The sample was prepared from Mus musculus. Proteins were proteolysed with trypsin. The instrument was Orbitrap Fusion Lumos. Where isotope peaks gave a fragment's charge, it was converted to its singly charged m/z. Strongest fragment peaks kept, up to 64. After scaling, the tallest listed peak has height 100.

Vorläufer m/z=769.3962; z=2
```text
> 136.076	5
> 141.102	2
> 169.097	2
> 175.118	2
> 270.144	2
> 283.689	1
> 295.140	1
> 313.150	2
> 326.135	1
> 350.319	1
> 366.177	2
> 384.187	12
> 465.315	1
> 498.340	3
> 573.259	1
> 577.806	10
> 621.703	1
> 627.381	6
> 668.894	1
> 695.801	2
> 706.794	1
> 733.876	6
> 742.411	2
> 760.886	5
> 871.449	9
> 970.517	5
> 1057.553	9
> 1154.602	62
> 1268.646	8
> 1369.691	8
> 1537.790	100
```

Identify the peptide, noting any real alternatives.
APTNPSVEDEPLLR
ID confidence: 0.99

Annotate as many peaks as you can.
175.118: y1; 498.340: y4; 627.381: y5; 742.411: y6; 871.449: y7; 970.517: y8; 1057.553: y9; 1154.602: y10; 577.806: y10^2; 1268.646: y11; 1369.691: y12; 733.876: y13^2; 169.097: b2; 270.144: b3; 384.187: b4; 366.177: b4-18; 141.102: a2; 760.886: precursor-17^2; 1537.790: precursor; 295.140: int PTN-18; 313.150: int PTN

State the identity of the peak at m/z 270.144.
m/z 270.144 is b3: the first 3 residues (APT), charge 1+.

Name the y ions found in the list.
y1, y4, y5, y6, y7, y8, y9, y10, y11, y12 and y13.